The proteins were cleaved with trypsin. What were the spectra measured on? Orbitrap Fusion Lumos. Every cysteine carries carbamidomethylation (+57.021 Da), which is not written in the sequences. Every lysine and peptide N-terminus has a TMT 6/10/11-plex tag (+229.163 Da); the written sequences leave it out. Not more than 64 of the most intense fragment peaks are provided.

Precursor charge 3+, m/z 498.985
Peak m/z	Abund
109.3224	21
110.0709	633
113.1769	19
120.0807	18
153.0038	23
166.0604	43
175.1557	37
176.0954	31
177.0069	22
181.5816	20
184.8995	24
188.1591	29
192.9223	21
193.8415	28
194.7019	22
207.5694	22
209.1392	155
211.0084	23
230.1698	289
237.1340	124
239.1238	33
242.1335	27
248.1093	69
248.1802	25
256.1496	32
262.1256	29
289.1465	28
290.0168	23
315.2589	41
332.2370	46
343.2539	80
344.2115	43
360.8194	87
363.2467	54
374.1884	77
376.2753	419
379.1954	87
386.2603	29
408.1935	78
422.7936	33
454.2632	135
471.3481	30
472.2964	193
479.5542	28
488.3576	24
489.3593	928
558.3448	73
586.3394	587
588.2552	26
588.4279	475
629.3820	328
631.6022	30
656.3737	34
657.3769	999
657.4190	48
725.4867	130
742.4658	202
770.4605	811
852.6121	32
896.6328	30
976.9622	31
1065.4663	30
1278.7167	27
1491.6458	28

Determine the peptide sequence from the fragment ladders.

The precursor at m/z 498.985 with charge 3+ has a neutral mass of 1493.933 Da.

y ladder, starting at 19.018 for water plus a proton, read from the C-terminus:
y1 376.2753: +357.2575 = K(+229.16)
y2 489.3593: +113.0840 = L/I
y3 588.4279: +99.0686 = V
y4 725.4867: +137.0588 = H
Intact peptide (MH+) less the final y ion: 769.45 = a gap (residues unknown)

b-ion series, N-terminus onward, starting at 1.007 (a proton):
b1 343.2539: +342.2466 = L/I with the terminal +229.16
b2 472.2964: +129.0425 = E
b3 586.3394: +114.0430 = N
b4 657.3769: +71.0375 = A
b5 770.4605: +113.0836 = L/I

Sequence matched: LENALHVLK (theoretical mass 1493.934 Da). Note that the steps do not separate L from I.

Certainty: firm, 99%
Peaks accounted for: 657.3769 b4, 489.3593 y2, 770.4605 b5, 110.0709 Imm-H, 586.3394 b3, 588.4279 y3, 376.2753 y1, 629.3820 a4, 230.1698 cleaved tag, 742.4658 a5, 472.2964 b2, 209.1392 internal HV-CO, 454.2632 b6++, 725.4867 y4, 237.1340 internal HV, 343.2539 b1, 558.3448 a3, 363.2467 y4++, 315.2589 a1, 471.3481 y2-H2O